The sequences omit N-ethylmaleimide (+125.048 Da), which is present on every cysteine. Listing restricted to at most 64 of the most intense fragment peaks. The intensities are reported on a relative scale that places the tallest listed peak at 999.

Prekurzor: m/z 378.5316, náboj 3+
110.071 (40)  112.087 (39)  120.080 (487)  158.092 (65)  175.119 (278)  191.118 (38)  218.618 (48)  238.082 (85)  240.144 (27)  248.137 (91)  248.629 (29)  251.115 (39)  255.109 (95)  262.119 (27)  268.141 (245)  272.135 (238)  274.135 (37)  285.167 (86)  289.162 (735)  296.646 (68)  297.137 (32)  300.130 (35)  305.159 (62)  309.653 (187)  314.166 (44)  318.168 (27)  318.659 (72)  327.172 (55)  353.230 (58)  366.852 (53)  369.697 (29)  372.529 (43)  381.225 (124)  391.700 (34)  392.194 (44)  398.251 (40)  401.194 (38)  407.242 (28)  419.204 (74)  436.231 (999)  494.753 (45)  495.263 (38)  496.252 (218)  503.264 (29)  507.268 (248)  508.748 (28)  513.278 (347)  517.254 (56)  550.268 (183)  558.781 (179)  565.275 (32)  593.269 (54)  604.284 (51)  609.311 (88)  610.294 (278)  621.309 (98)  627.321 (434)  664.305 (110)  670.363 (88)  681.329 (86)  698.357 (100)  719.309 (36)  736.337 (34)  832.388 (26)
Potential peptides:
* QRIDNAFNR: very high, 99%
Modified residues: none | Chemical formula: C47H76N18O15 | Matched intensity: 78% | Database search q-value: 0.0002 | Measured neutral mass: 1132.573 Da | Order not shown by the fragments: none
Peaks accounted for:
110.071 (40)(none)  112.087 (39)(imm. R-NH3)  120.080 (487)(imm. F)  158.092 (65)(y1-NH3)  175.119 (278)(y1)  191.118 (38)(b3-NH3^2)  218.618 (48)(y3^2)  238.082 (85)(none)  240.144 (27)(none)  248.137 (91)(b4-H2O^2)  248.629 (29)(b4-NH3^2)  251.115 (39)(none)  255.109 (95)(none)  262.119 (27)(internal-FN)  268.141 (245)(b2-NH3)  272.135 (238)(y2-NH3)  274.135 (37)(none)  285.167 (86)(b2)  289.162 (735)(y2)  296.646 (68)(none)  297.137 (32)(none)  300.130 (35)(none)  305.159 (62)(b5-H2O^2)  309.653 (187)(none)  314.166 (44)(b5^2)  318.168 (27)(none)  318.659 (72)(none)  327.172 (55)(none)  353.230 (58)(none)  366.852 (53)(none)  369.697 (29)(none)  372.529 (43)(p-H2O^3)  381.225 (124)(b3-NH3)  391.700 (34)(none)  392.194 (44)(none)  398.251 (40)(b3)  401.194 (38)(none)  407.242 (28)(none)  419.204 (74)(y3-NH3)  436.231 (999)(y3)  494.753 (45)(y8-NH3^2)  495.263 (38)(b4-H2O)  496.252 (218)(b4-NH3)  503.264 (29)(y8^2)  507.268 (248)(y4)  508.748 (28)(none)  513.278 (347)(b4)  517.254 (56)(none)  550.268 (183)(none)  558.781 (179)(none)  565.275 (32)(none)  593.269 (54)(none)  604.284 (51)(y5-NH3)  609.311 (88)(b5-H2O)  610.294 (278)(b5-NH3)  621.309 (98)(y5)  627.321 (434)(b5)  664.305 (110)(none)  670.363 (88)(a6)  681.329 (86)(b6-NH3)  698.357 (100)(b6)  719.309 (36)(y6-NH3)  736.337 (34)(y6)  832.388 (26)(y7-NH3)

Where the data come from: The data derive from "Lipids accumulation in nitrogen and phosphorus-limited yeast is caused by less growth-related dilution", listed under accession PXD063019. Species listed for the study: Yarrowia lipolytica and Rhodotorula toruloides. Sample conditions: strain: IFO0880; material: cells; method: label-free data-dependent acquisition, Orbitrap Fusion Lumos. The sample was digested using trypsin. Precursors were fragmented using HCD.